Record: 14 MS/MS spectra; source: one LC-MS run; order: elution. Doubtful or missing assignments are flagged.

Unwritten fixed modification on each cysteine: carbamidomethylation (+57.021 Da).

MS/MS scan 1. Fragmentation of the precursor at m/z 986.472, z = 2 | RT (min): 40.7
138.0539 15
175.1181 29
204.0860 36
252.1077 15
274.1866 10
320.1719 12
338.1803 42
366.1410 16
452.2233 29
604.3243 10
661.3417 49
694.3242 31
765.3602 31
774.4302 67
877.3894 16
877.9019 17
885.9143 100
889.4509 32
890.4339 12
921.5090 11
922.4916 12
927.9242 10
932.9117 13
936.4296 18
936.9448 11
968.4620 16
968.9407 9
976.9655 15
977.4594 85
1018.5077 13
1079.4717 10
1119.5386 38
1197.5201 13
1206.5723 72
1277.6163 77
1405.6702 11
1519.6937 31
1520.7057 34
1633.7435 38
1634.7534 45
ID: VTHNNQASTEDIGAMQVR as its M+1 isotope
Confidence: 99%
Mods: none
Formula: C79H131N27O30S
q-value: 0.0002
Labelled peaks:
885.9143: y16++
977.4594: precursor-NH3++
1277.6163: y12
1206.5723: y11
774.4302: y7
661.3417: y6
1634.7534: y15 iso1
338.1803: b3
1119.5386: y10
1633.7435: y15
1520.7057: y14 iso1
889.4509: y8
765.3602: b7
1519.6937: y14
694.3242: b6
452.2233: b4
175.1181: y1
936.4296: y17++
877.3894: y16-NH3++
252.1077: int HN
976.9655: precursor-H2O++
1197.5201: b11
1018.5077: y9
320.1719: b3-H2O
1405.6702: y13
927.9242: y17-NH3++
604.3243: y5
274.1866: y2

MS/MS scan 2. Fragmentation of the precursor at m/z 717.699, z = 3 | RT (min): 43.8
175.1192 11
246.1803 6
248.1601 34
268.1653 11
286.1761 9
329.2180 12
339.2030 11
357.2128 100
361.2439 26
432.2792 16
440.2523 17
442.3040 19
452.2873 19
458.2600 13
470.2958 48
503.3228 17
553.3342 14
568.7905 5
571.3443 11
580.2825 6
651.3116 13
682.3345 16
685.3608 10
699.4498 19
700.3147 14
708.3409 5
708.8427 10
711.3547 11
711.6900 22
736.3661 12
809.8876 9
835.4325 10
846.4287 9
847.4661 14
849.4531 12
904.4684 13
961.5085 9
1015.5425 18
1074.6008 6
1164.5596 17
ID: GANTHVVGIHGNFDQAQSAVK as its M+1 isotope
Confidence: 90%
Mods: none
Formula: C92H144N30O30
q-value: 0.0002
Labelled peaks:
711.6900: precursor-NH3+++
1164.5596: y11
651.3116: y12++
849.4531: b9
736.3661: b8
711.3547: precursor-H2O+++
835.4325: y16++
846.4287: y8
809.8876: b16++
580.2825: b6
246.1803: y2

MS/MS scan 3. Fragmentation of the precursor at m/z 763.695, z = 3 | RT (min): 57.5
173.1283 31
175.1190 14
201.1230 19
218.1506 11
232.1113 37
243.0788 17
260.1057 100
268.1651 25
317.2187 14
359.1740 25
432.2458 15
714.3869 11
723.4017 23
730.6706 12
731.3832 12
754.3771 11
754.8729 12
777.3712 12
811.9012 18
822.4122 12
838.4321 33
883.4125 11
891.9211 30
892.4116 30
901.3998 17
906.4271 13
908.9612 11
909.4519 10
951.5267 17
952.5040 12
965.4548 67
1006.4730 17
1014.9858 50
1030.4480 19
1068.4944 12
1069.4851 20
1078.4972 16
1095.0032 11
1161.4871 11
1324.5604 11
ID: VCVFCGKENNEIDYKDVAK as its M+1 isotope
Confidence: 99%
Mods: only the fixed ones
Formula: C98H154N26O33S2
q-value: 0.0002
Labelled peaks:
260.1057: b2
965.4548: y16++
1014.9858: y17++
232.1113: a2
838.4321: y7
891.9211: y15++
359.1740: b3
723.4017: y6
201.1230: y2-NH3
811.9012: y14++
951.5267: y8
1006.4730: y17-NH3++
432.2458: y4
317.2187: y3
1095.0032: y18++
218.1506: y2
883.4125: y15-NH3++

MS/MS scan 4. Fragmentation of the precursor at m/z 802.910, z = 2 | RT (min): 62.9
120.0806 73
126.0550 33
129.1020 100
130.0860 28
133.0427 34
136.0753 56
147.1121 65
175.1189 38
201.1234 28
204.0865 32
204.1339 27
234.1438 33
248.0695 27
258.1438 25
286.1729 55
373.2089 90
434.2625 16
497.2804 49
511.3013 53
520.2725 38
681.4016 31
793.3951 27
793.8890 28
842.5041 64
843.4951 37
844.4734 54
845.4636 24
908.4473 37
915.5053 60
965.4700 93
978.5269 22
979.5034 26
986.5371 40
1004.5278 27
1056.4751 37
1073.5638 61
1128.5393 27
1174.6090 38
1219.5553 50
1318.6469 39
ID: GDIGSTSAAYAVGHLGK as its M+1 isotope
Confidence: 99%
Mods: none
Formula: C69H110N20O24
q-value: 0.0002
Labelled peaks:
129.1020: y1-H2O
147.1121: y1
1073.5638: y11
915.5053: y9
136.0753: Imm-Y
844.4734: y8
511.3013: y5
986.5371: y10
1174.6090: y12
681.4016: y7
793.8890: precursor-NH3++
130.0860: y1-NH3
204.1339: y2
793.3951: precursor-H2O++
258.1438: a3

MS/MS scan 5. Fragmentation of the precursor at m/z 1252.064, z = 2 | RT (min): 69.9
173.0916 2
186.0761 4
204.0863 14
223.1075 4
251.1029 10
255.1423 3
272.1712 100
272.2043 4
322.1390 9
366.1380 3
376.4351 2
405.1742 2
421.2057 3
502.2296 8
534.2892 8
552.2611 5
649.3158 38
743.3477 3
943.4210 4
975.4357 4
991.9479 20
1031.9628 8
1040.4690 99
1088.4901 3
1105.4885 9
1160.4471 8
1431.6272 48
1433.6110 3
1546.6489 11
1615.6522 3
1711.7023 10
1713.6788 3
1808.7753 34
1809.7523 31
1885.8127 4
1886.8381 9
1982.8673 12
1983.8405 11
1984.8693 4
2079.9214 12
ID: SYATPPPEIDPNDQYAQNNDPR as its M+1 isotope
Confidence: 90%
Mods: none
Formula: C107H156N30O40
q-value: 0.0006
Labelled peaks:
272.1712: y2
1040.4690: y18++
1431.6272: y12
649.3158: int PPPEID
991.9479: y17++
1982.8673: y17
2079.9214: y18
1983.8405: b18-H2O
1546.6489: y13
251.1029: b2
1105.4885: y9
322.1390: b3
1031.9628: y18-NH3++
534.2892: int PPPEI
502.2296: b5-H2O
552.2611: int PPEID
1984.8693: b18-NH3
223.1075: a2
1885.8127: y16
943.4210: y16++
255.1423: y2-NH3
421.2057: int PPPE
743.3477: y6
1088.4901: y9-NH3
405.1742: b4-H2O
173.0916: int AT

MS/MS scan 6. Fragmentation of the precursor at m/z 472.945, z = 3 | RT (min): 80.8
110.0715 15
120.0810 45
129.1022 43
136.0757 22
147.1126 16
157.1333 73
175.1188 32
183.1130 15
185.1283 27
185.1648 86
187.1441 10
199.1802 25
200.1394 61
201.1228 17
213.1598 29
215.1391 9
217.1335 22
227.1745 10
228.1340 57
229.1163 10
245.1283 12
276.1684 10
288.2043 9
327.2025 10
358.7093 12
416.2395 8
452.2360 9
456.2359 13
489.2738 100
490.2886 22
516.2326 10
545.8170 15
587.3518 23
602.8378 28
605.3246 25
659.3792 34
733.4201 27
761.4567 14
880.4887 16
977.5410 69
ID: VLNLPFKD[+14.0157]TISR
Confidence: 85%
Mods: methylation on D8
Formula: C65H109N17O18
Labelled peaks:
489.2738: y8++
185.1648: a2
977.5410: y8
200.1394: int LN-CO
228.1340: int LN
120.0810: Imm-F
659.3792: y11++
175.1188: y1
213.1598: b2
602.8378: y10++
733.4201: y6
605.3246: y5
217.1335: int PF-CO
201.1228: int IS
880.4887: y7
183.1130: int IS-H2O
545.8170: y9++
245.1283: int PF
327.2025: b3
276.1684: int FK
187.1441: int TI-CO
215.1391: int TI

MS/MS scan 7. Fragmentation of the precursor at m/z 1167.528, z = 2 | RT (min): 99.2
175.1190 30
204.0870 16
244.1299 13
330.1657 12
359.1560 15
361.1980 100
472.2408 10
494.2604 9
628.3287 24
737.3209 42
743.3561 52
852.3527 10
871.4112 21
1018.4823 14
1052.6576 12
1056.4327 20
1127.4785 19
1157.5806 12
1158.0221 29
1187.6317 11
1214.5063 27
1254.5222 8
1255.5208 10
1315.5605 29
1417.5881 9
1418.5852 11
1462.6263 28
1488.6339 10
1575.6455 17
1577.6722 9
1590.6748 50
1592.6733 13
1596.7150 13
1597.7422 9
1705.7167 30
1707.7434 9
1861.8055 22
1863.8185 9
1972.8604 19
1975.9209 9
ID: KDDLGVDGAFTSAGFDSSSDWR as its M+1 isotope
Confidence: 99%
Mods: none
Formula: C100H145N27O38
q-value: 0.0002
Labelled peaks:
361.1980: y2
743.3561: b7
1590.6748: y15
737.3209: y6
1705.7167: y16
175.1190: y1
1315.5605: y12
1158.0221: precursor-H2O++
1462.6263: y13
1214.5063: y11
628.3287: b6
1861.8055: y18
871.4112: b9
1056.4327: y9
1972.8604: b20
1127.4785: y10
359.1560: b3
1018.4823: b10
1596.7150: b16
244.1299: b2
472.2408: b4
852.3527: y7

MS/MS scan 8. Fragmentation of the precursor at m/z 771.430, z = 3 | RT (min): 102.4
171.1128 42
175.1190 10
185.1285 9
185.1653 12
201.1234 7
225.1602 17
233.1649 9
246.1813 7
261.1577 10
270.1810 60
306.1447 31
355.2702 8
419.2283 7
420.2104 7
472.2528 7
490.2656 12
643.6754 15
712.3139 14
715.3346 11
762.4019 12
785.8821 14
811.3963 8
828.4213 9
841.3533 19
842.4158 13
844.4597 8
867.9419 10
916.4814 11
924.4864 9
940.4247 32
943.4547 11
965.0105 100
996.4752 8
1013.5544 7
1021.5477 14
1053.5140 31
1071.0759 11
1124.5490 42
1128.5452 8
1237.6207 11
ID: VAVIPTNEELAICRDTVALVK as its M+1 isotope
Confidence: 90%
Mods: only the fixed ones
Formula: C101H175N27O32S
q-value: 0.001
Labelled peaks:
965.0105: y17++
270.1810: b3
171.1128: b2
1021.5477: y18++
916.4814: y16++
1071.0759: y19++
246.1813: y2
472.2528: int RDTV

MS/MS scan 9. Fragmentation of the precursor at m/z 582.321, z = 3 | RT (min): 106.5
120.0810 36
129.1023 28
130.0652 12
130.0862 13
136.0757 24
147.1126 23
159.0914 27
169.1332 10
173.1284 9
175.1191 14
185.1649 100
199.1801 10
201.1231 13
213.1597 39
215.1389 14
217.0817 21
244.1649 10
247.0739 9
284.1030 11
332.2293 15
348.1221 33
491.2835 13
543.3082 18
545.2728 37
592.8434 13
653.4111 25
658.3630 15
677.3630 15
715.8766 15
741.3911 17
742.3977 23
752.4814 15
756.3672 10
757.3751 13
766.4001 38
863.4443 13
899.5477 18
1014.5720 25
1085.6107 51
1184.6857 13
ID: VLTDMVADFVAHIGKK as its M+1 isotope
Confidence: 99%
Mods: none
Formula: C79H130N20O22S
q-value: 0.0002
Labelled peaks:
185.1649: a2
1085.6107: y10
213.1597: b2
766.4001: y14++
120.0810: Imm-F
348.1221: int TDM
129.1023: y1-H2O
1014.5720: y9
653.4111: y6
147.1126: y1
217.0817: int TD
543.3082: y10++
899.5477: y8
658.3630: y12++
715.8766: y13++
752.4814: y7
332.2293: y3
215.1389: int LT
130.0862: y1-NH3
1184.6857: y11
592.8434: y11++
247.0739: int DM

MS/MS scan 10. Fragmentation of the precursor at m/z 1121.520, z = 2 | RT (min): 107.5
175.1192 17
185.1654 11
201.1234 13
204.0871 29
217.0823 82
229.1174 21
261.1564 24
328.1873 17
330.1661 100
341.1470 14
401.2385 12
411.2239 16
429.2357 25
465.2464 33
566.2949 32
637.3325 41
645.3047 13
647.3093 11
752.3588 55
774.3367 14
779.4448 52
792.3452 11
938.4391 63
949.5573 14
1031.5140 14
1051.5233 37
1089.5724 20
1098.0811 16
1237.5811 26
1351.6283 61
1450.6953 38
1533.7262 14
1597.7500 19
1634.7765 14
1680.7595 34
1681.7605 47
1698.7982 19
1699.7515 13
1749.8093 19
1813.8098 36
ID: VEVTMPEEYMGDVIGDVNSR as its M+2 isotope
Confidence: 90%
Mods: none
Formula: C94H150N24O35S2
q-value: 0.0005
Labelled peaks:
1681.7605: y15 iso1
1680.7595: y15
429.2357: b4
229.1174: b2
175.1192: y1
328.1873: b3
411.2239: b4-H2O
1031.5140: y10
201.1234: a2
401.2385: a4
647.3093: y6

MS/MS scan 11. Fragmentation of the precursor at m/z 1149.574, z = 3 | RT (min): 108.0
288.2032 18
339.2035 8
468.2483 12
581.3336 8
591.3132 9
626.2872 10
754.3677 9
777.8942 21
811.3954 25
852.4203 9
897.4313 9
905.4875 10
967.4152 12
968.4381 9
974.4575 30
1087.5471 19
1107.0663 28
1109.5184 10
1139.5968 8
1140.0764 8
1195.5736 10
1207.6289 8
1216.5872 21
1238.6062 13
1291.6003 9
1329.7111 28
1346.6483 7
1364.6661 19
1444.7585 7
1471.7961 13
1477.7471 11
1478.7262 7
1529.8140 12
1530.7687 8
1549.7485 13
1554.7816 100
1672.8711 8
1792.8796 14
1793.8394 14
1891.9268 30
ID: VLGMTPDHQGNTIIEADVPQLEIYGYSTDLR as its M+1 isotope
Confidence: 90%
Mods: none
Formula: C151H237N39O51S
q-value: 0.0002
Labelled peaks:
1554.7816: y13
1891.9268: b18
974.4575: y8
811.3954: y7
777.8942: y13++
1216.5872: y10
1087.5471: y9
1364.6661: b13
288.2032: y2
468.2483: int PQLE
1477.7471: b14
626.2872: b12++
591.3132: y5
754.3677: y6
1140.0764: y20-NH3++
339.2035: int PQL
581.3336: int PQLEI

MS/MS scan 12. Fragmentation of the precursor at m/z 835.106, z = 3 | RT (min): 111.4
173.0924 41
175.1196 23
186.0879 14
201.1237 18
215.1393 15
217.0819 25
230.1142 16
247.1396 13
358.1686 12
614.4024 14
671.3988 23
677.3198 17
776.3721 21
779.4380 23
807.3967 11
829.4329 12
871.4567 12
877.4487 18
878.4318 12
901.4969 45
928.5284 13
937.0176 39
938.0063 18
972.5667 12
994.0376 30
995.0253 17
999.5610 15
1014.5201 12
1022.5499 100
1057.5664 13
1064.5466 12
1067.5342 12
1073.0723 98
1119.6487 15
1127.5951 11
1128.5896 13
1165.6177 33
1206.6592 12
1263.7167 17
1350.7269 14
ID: TAGQTGNAMLTDLETRLDNLVLR as its M+1 isotope
Confidence: 99%
Mods: none
Formula: C104H180N32O37S
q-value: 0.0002
Labelled peaks:
1022.5499: y18++
1073.0723: y19++
901.4969: y15++
173.0924: b2
937.0176: y16++
1165.6177: y21++
994.0376: y17++
217.0819: int TD
671.3988: y11++
779.4380: y13++
175.1196: y1
230.1142: b3
215.1393: int LT
186.0879: int GQ
614.4024: y5
1128.5896: y20-NH3++

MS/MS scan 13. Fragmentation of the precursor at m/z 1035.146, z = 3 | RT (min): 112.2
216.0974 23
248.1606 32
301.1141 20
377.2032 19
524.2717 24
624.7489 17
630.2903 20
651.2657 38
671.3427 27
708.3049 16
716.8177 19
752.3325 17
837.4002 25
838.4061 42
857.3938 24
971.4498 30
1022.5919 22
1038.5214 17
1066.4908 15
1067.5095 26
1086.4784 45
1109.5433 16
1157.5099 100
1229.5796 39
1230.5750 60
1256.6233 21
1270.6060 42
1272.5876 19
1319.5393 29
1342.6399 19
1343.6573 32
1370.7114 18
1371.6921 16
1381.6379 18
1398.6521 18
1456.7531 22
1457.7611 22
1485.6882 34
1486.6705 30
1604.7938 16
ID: VCADLANCAGDTAIALSQIADNGEFFETK as its M+2 isotope
Confidence: 90%
Mods: only the fixed ones
Formula: C131H205N35O48S2
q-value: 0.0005
Labelled peaks:
1157.5099: y10
1086.4784: y9
1270.6060: y11
1485.6882: y13
248.1606: y2
971.4498: y8
1319.5393: b13
671.3427: y5
524.2717: y4
857.3938: y7
216.0974: int SQ
301.1141: int ADN
630.2903: b6
377.2032: y3
1381.6379: y12-NH3
1398.6521: y12

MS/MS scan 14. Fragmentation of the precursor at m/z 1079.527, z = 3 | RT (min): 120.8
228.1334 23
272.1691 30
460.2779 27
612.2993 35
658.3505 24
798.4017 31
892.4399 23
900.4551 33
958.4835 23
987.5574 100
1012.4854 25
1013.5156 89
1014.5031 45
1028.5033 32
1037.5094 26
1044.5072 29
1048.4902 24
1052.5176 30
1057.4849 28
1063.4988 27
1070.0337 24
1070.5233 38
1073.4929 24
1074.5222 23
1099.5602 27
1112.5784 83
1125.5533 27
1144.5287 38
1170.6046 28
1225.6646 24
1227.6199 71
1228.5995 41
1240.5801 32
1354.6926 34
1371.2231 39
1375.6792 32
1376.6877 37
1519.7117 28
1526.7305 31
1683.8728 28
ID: SHDVDEIVNTIYMISGSFGGVNLEDISAPR as its M+1 isotope
Confidence: 60%
Labelled peaks:
1227.6199: y12
1014.5031: y9
612.2993: b11++
900.4551: y8
272.1691: y2
1170.6046: y11
658.3505: y6
1073.4929: precursor-NH3+++

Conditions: Protease for the digest: trypsin.